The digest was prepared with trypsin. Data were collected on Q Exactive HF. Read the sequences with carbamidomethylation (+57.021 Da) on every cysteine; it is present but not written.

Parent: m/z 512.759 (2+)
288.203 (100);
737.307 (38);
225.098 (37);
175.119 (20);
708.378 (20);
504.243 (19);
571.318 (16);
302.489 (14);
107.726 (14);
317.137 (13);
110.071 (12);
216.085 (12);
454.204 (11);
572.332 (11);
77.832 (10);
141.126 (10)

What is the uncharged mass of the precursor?
Applying (m/z − 1.00728) × 2 yields 1023.503 Da.

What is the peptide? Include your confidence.
CRHPGELR 0.95

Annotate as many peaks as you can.
immonium H at 110.071; y1 at 175.119; y2 at 288.203; b2 at 317.137; b3 at 454.204; parent-NH3++ at 504.243; y5 at 571.318; y6 at 708.378; b6 at 737.307

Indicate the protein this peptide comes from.
C4b-binding protein alpha chain (C4BPA, P04003), residues 113 to 120.

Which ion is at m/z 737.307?
The peak at m/z 737.307 is assigned to b6, which represents the first 6 residues (CRHPGE), charge 1+.